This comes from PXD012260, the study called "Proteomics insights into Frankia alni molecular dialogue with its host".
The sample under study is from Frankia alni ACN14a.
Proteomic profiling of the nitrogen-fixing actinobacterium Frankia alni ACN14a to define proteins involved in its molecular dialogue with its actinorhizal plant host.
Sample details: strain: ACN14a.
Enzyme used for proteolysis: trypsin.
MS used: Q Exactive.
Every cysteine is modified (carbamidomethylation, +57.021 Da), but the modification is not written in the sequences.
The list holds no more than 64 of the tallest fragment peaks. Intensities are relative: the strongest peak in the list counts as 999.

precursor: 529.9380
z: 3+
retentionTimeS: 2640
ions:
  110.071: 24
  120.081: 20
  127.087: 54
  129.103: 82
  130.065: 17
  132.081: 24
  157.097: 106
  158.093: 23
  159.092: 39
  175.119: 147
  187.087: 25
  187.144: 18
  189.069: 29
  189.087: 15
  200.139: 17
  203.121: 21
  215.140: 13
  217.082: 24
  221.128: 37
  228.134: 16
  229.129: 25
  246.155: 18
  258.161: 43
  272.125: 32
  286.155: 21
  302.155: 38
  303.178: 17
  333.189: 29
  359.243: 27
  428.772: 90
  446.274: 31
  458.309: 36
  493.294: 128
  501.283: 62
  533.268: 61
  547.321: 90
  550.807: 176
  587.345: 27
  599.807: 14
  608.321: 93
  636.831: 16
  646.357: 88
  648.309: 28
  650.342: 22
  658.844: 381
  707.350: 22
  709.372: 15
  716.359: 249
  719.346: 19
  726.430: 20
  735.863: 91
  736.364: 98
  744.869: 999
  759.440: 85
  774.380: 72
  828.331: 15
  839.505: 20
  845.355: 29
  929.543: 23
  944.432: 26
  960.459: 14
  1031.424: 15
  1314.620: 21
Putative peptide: VGDTDDELREVLAR
Chance of being right: 99%
Modifications: none; Elemental formula: C65H110N20O26; Intensity explained: 71%; Backbone bonds with an ion: 12 of 13; Protein: VOC domain-containing protein (FRAAL1366, Q0RQZ7); Protein positions: 87-100; Organism: Frankia alni
Ion assignments: a2 (129.103); b2 (157.097); y1-NH3 (158.093); y1 (175.119); DT-CO internal (189.087); DT internal (217.082); y2-NH3 (229.129); y2 (246.155); b3 (272.125); y3 (359.243); y7 2+ (428.772); y4 (458.309); y8 2+ (493.294); y9 2+ (550.807); y10-NH3 2+ (599.807); y10 2+ (608.321); y11 2+ (658.844); b13 2+ (707.350); y12 2+ (716.359); y6-NH3 (726.430); y13-H2O 2+ (735.863); y13-H2O 2+ isotope (736.364); y13 2+ (744.869); y7-NH3 (839.505); b8 (845.355)